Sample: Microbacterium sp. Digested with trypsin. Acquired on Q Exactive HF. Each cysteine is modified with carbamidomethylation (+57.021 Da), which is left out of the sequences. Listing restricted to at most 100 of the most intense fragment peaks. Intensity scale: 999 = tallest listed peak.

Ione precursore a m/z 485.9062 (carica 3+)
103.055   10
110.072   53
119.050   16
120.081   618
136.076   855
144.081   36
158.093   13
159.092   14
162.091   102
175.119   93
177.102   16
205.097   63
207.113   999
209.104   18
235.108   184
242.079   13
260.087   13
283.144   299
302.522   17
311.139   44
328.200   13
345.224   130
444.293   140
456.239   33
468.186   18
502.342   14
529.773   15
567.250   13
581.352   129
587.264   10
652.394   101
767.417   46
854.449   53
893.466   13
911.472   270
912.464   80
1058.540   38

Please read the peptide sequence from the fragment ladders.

For precursor m/z 485.9062 and charge 3+: neutral mass 1454.697 Da.

The y-ion series, read from the C-terminus, with a start of 19.018 (water plus a proton):
y1 175.119: +156.101 = R
y3 345.224: +170.105 = a gap that may be A + V, or G + L/I (this step gives no order)
y4 444.293: +99.069 = V
y5 581.352: +137.059 = H
y6 652.394: +71.042 = A
y7 767.417: +115.023 = D
y8 854.449: +87.032 = S
y9 911.472: +57.023 = G
y10 1058.540: +147.068 = F
Spacing between the final y ion and MH+: 397.16 = a gap that this step does not resolve

Combined: (397.16 Da)FGSDAHV(170.105 Da)R. These steps give only the mass of each gap.

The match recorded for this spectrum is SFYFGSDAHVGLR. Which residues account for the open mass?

Gap 397.16 -> SFY (397.164)
Gap 170.105 -> GL (170.106)
Whole peptide: calculated 1454.694 Da, measured 1454.697.

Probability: 0.99
What each peak is: a2 = 207.113, imm(Y) = 136.076, imm(F) = 120.081, internal-FY-28 = 283.144, y9 = 911.472, b2 = 235.108, y4 = 444.293, y3 = 345.224, y5 = 581.352, y6 = 652.394, y1 = 175.119, internal-FG = 205.097, imm(H) = 110.072, y8 = 854.449, y7 = 767.417, internal-FY = 311.139, y10 = 1058.540, y9^2+ = 456.239, internal-AH = 209.104, internal-FG-28 = 177.102, y10^2+ = 529.773, y3-17 = 328.200, internal-GSD-18 = 242.079, y9-18 = 893.466, internal-GSD = 260.087, y1-17 = 158.093